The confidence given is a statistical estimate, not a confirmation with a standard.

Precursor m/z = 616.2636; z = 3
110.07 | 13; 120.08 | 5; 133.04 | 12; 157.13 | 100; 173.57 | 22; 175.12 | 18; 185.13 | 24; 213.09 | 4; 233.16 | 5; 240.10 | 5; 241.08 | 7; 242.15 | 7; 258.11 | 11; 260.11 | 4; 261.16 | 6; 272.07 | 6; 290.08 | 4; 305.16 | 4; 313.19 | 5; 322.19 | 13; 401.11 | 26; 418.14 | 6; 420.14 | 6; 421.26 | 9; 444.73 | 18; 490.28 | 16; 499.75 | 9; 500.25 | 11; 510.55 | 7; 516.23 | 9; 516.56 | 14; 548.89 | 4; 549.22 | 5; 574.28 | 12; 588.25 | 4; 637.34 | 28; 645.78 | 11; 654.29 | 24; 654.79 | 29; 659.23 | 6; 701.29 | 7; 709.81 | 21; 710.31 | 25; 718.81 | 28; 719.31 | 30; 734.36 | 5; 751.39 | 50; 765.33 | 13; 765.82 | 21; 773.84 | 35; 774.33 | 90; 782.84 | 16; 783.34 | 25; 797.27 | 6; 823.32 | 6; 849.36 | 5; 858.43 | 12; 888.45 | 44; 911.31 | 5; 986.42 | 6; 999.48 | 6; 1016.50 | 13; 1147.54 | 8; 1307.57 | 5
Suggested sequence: ALQEC[+57.0215]MQHNFS[+79.9663]VFR
Estimated probability: 99%
Mods: carbamidomethylation on C5 and phosphorylation on S11
Chemical formula: C76H116N23O25PS2
Bond coverage: 8 of 13
Measured neutral mass: 1845.769 Da
Ion assignments: 157.13 [a2] | 751.39 [y6-H3PO4] | 888.45 [y7-H3PO4] | 719.31 [y11-H3PO4++ isotope] | 654.79 [y10-H3PO4++ isotope] | 718.81 [y11-H3PO4++] | 637.34 [y5-H3PO4] | 783.34 [y12-H3PO4++ isotope] | 654.29 [y10-H3PO4++] | 185.13 [b2] | 444.73 [y7-H3PO4++] | 175.12 [y1] | 490.28 [y4-H3PO4] | 782.84 [y12-H3PO4++] | 1016.50 [y8-H3PO4] | 322.19 [y2] | 110.07 [imm. H] | 133.04 [imm. C(cam)] | 574.28 [y9-H3PO4++] | 258.11 [QE internal] | 421.26 [y3] | 1147.54 [y9-H3PO4] | 242.15 [LQ internal] | 986.42 [y7] | 418.14 [QEC[+57.0215] internal] | 823.32 [y12-NH3++] | 420.14 [C[+57.0215]MQ internal] | 272.07 [EC[+57.0215]-H2O internal] | 1307.57 [y10-H3PO4] | 120.08 [imm. F] | 313.19 [b3] | 849.36 [y6] | 240.10 [QE-H2O internal] | 290.08 [EC[+57.0215] internal] | 588.25 [y4] | 305.16 [y2-NH3] | 260.11 [MQ internal]

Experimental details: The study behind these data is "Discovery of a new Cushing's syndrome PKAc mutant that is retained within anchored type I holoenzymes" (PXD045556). Species in the dataset: Escherichia coli and Homo sapiens. This study characterises a Cushing's syndrome driver mutation in the PKA catalytic subunit (PKAc W196G). These runs measure autophosphorylation of wild-type and W196G PKAc proteins purified from E. coli, comparing tryptic digests of the two forms by quantitative mass spectrometry.